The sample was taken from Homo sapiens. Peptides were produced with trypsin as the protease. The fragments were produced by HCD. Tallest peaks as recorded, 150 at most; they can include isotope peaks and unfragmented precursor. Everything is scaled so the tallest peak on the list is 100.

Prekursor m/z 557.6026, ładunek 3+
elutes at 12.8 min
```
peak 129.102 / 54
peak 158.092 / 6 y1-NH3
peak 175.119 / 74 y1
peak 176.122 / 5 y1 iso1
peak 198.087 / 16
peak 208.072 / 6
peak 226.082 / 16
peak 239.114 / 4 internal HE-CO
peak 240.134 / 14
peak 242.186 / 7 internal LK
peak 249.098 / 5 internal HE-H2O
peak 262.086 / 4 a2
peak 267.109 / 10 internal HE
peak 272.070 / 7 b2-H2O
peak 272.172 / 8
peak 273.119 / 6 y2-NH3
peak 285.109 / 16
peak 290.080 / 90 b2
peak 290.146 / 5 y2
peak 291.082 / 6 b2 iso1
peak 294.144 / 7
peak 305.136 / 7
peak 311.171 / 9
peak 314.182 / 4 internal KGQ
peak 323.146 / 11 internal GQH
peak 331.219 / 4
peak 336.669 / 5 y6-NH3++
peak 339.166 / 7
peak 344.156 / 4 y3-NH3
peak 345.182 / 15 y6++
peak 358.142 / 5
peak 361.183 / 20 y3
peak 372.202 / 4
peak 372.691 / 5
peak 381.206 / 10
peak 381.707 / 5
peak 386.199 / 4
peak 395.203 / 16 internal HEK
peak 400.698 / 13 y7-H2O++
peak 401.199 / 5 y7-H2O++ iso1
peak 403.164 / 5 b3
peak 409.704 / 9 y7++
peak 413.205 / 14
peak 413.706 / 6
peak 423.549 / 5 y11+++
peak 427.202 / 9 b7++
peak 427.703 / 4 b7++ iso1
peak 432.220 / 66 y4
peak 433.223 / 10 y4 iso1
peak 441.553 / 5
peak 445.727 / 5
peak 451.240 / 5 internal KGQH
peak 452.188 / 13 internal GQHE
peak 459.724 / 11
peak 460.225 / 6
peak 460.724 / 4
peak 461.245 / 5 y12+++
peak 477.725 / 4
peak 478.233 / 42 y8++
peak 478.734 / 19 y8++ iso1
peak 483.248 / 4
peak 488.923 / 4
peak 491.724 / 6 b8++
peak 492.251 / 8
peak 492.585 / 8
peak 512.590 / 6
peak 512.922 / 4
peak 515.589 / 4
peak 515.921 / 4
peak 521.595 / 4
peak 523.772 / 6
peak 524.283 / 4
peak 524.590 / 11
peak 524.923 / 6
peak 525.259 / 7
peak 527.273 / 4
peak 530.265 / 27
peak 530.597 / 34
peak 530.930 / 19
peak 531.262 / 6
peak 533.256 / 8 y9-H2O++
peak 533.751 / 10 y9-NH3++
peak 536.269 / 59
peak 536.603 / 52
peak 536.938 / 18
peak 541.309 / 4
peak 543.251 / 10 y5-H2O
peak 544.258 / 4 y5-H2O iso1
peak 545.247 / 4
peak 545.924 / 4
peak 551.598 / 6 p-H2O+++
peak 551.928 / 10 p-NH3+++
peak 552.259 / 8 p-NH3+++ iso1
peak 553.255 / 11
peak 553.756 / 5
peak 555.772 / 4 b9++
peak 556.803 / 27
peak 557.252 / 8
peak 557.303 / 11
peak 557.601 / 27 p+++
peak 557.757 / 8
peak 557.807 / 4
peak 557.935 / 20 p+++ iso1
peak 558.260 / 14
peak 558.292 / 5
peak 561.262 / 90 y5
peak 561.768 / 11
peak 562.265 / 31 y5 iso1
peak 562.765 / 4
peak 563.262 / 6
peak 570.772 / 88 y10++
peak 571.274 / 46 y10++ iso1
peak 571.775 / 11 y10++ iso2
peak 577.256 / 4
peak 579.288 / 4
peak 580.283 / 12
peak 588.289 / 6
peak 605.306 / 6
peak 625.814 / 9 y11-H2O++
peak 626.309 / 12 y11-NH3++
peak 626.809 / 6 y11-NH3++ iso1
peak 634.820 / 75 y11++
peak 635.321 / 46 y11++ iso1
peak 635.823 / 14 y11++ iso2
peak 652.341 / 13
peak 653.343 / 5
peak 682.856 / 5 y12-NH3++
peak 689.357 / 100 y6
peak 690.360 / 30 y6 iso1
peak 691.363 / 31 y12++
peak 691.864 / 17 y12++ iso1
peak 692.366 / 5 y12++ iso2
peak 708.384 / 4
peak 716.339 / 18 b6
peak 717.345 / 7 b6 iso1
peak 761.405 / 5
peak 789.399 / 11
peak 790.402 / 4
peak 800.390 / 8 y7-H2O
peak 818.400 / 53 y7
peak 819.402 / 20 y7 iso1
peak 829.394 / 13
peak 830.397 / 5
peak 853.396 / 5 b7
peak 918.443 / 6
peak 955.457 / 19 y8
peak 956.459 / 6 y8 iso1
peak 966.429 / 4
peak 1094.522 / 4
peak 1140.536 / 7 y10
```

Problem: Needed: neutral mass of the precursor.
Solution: Multiplying (m/z − 1.00728) by 3 gives a neutral mass of 1669.786 Da.

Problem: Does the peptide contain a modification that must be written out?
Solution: Affirmative: carbamylation on the N-terminus and deamidation on N1.

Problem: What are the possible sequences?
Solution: (+43.01)-N(+0.98)MLKGQHEKEAADR
Confidence in the match: 99%